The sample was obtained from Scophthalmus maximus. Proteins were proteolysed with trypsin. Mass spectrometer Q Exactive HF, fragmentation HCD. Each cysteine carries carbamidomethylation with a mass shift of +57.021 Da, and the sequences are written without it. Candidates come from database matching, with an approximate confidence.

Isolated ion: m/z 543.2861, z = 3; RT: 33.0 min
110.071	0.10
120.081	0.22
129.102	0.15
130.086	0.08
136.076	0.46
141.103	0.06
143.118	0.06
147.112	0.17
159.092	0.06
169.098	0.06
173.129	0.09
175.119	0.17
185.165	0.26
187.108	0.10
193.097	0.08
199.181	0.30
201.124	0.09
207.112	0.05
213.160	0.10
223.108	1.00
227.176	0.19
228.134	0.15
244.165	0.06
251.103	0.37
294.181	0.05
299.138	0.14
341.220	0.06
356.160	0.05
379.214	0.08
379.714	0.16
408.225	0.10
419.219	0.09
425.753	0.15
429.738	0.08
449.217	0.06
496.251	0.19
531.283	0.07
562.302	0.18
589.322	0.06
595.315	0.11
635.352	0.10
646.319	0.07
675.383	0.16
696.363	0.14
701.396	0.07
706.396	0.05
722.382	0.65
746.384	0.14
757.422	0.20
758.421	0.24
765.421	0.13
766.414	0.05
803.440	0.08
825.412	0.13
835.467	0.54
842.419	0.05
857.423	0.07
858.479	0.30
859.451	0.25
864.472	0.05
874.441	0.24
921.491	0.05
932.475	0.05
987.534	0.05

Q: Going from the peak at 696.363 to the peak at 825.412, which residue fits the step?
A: For a gap of 129.049, the match is glutamate (E), with residue mass 129.043.

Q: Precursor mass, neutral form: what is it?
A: The value is 1626.836 Da, the product of (m/z − 1.00728) and 3.

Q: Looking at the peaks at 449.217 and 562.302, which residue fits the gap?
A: The two peaks differ by 113.085; this matches leucine or isoleucine (L/I), residue mass 113.084.

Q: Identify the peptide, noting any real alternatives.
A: RYEILQETVSAYR
Estimated probability: 99%
Not ruled out: none found

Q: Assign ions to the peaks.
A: {"175.12": "y1", "496.25": "y4", "595.32": "y5", "696.36": "y6", "825.41": "y7", "449.22": "b3", "562.30": "b4", "675.38": "b5", "803.44": "b6", "932.48": "b7", "646.32": "y11-NH3(2+)", "136.08": "immonium Y"}

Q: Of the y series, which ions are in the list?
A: y1, y4, y5, y6 and y7.

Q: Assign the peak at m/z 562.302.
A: The peak at m/z 562.302 is the ion b4, which here means the first 4 residues (RYEI), charge 1+.

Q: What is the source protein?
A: Putative nucleoprotein TPR-like (SMAX5B_000803, A0A2U9BKY9), residues 711 to 723; the same sequence is also encoded elsewhere (other genes: 2).